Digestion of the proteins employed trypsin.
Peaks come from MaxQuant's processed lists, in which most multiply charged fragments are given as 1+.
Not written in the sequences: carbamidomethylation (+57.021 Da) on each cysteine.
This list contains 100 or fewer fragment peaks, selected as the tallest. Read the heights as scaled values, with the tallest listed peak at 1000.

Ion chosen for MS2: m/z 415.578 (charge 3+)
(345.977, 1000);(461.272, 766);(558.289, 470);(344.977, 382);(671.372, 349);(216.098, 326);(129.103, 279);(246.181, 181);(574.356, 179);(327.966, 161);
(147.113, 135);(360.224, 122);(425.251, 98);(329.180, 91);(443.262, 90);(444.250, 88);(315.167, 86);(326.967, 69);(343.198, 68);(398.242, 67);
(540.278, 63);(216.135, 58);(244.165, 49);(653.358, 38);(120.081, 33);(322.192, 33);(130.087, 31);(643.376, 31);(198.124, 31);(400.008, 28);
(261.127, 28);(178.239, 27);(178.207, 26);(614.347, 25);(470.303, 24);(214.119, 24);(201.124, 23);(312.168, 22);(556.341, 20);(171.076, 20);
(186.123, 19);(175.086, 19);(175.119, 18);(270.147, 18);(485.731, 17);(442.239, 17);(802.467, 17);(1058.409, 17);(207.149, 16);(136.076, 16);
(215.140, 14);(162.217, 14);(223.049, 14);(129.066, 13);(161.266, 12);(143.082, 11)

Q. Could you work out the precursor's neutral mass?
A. Multiplying (m/z − 1.00728) by 3 gives a neutral mass of 1243.712 Da.

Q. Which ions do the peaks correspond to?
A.
461.272  y4+
558.289  b6+
671.372  b7+
216.098  internal TN
129.103  y1-H2O+
246.181  y2+
574.356  y5+
147.113  y1+
360.224  y3+
425.251  b5-H2O+
329.180  internal ITN
443.262  b5+
444.250  y4-NH3+
315.167  internal TNV
343.198  y3-NH3+
540.278  b6-H2O+
216.135  internal SK
653.358  b7-H2O+
130.087  y1-NH3+
643.376  a7+
198.124  internal SK-H2O
214.119  internal NV
312.168  b4-H2O+
556.341  y5-H2O+
186.123  internal NV-CO
802.467  y7+
215.140  internal IT

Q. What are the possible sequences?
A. GGSKLDLITNVK (almost certain, 99%)

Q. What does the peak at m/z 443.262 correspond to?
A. m/z 443.262 is assigned as b5+, that is, the first 5 residues (GGSKL), charge 1+.

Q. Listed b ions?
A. b5, b6 and b7.

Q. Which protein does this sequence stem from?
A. Synapse-associated protein of 47 kDa isoform X1 (LOC118277781, A0A9R0ES29, Spodoptera frugiperda), residues 51 to 62 (shared; other genes: 1).